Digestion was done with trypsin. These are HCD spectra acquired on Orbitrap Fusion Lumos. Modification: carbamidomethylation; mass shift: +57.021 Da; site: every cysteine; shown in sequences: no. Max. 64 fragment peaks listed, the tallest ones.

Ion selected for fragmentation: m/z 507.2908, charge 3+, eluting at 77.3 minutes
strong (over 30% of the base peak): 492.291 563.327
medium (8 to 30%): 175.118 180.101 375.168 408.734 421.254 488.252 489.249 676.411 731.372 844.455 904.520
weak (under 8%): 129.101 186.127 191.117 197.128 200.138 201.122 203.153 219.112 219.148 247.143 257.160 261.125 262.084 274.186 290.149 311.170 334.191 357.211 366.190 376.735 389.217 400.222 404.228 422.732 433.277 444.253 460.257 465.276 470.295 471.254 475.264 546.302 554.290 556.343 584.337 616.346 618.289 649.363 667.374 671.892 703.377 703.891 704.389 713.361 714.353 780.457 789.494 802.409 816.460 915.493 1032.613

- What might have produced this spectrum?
    IM[+15.9949]NLKDIIAAFVR (prob. 0.99)

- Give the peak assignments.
  175.12 = y1 | 191.12 = internal-AF-CO | 197.13 = b2-CH4SO | 219.11 = internal-AF | 219.15 = internal-FV-CO | 247.14 = internal-FV | 257.16 = y2-NH3 | 261.13 = b2 | 262.08 = internal-M[+15.9949]N | 274.19 = y2 | 290.15 = internal-AAF | 311.17 = b3-CH4SO | 357.21 = internal-LKD | 366.19 = b6 2+ | 375.17 = b3 | 389.22 = internal-AAFV | 404.23 = y3-NH3 | 421.25 = y3 | 422.73 = b7 2+ | 444.25 = y8-NH3 2+ | 460.26 = a4 | 470.30 = internal-LKDI | 471.25 = internal-NLKD | 475.26 = y4-NH3 | 488.25 = b4 | 492.29 = y4 | 546.30 = y5-NH3 | 563.33 = y5 | 616.35 = b5 | 667.37 = b6-CH4SO | 671.89 = y12-CH4SO 2+ | 676.41 = y6 | 703.38 = a6 | 703.89 = y12 2+ | 704.39 = y12 2+ M+1 | 713.36 = b6-H2O | 731.37 = b6 | 780.46 = b7-CH4SO | 789.49 = y7 | 816.46 = a7 | 844.46 = b7 | 904.52 = y8 | 1032.61 = y9

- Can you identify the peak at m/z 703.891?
  At m/z 703.891 the ion is y12 2+, which denotes the last 12 residues (MNLKDIIAAFVR), charge 2+.